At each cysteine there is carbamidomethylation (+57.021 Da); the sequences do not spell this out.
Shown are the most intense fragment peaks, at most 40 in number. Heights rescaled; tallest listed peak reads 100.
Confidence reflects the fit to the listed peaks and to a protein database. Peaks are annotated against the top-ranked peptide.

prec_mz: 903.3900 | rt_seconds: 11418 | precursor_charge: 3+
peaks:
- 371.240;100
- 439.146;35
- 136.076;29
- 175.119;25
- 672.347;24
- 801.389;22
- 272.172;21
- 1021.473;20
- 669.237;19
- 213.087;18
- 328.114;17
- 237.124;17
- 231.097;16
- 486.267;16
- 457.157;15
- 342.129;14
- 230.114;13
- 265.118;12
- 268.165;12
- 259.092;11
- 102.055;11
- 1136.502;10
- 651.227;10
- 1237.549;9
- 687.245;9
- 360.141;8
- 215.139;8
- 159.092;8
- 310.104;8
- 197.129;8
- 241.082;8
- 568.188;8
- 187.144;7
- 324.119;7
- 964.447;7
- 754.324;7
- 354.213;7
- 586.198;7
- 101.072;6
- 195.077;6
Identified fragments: 175.12 = y1+, 371.24 = y3+, 486.27 = y4+, 672.35 = y5+, 801.39 = y6+, 964.45 = y7+, 1021.47 = y8+, 1136.50 = y9+, 1237.55 = y10+, 354.21 = y3-NH3+, 754.32 = y12-H2O++, 328.11 = b3-NH3+, 457.16 = b4-NH3+, 586.20 = b5-NH3+, 687.25 = b6-NH3+, 101.07 = a1+, 187.14 = int TI-CO, 197.13 = int PV, 213.09 = int DP, 215.14 = int TI, 230.11 = int TQ, 231.10 = int TE, 237.12 = int TY-CO, 241.08 = int EE-H2O, 259.09 = int EE, 265.12 = int TY, 342.13 = int TEE-H2O, 360.14 = int TEE, 102.06 = immonium E, 136.08 = immonium Y, 159.09 = immonium W
Plausible peptides:
#1 QDTEETITYTQCTDGYEWDPVR via the M+1 peak (90%)
Mods: only the fixed ones
Formula: C115H167N29O45S
Theoretical neutral mass: 2706.1392 Da
Matched intensity: 79%
Observed mass: 2707.148 Da (M+1 peak)

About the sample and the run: This one is from Homo sapiens. Conditions of this sample: strain: HUVEC (primary human umbilical vein endothelial cells); material: endothelial cells; extract: cytoplasmic protein fraction; treatment: untreated control; method: Q Exactive, data-dependent acquisition, label-free. Fragmented by HCD.